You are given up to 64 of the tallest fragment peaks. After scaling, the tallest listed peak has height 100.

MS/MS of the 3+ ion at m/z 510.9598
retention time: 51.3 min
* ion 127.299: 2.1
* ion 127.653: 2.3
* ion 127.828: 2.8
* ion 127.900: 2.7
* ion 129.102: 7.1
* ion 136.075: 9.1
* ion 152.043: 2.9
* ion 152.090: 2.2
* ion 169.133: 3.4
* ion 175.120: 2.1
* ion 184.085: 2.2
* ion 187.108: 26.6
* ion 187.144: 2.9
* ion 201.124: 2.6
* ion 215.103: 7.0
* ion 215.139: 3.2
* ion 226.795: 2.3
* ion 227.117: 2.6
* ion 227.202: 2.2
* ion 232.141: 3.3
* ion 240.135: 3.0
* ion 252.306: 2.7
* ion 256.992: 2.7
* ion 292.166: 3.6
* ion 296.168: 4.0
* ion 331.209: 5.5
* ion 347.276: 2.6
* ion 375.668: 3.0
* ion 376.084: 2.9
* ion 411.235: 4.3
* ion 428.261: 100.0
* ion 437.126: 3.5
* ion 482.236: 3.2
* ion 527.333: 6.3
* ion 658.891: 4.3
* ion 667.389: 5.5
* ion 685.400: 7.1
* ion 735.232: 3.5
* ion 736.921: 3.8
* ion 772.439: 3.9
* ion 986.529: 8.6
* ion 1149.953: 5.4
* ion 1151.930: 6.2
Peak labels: 175.12 = y1, 232.14 = y2, 331.21 = y3, 428.26 = y4, 527.33 = y5, 685.40 = y7, 658.89 = y13 2+, 215.10 = b2, 411.24 = y4-NH3, 667.39 = y7-H2O, 986.53 = b10-H2O, 187.11 = a2, 201.12 = int TV, 292.17 = int YK, 136.08 = imm. Y
Peptide call: DVYKIGGIGTVPVGR
Estimated confidence: confident, 99%
PTMs: none
Monoisotopic mass: 1529.8566 Da
Mass error: +0.6 ppm
Explained intensity: 68%
Bonds covered: 7 of 14
Observed mass: 1529.858 Da
Residues whose order the peaks leave open: D1-V2, Y3-I8, G9-T10

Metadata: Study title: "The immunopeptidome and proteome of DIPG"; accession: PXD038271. Sample origin: Homo sapiens. Undigested sample; no protease applied.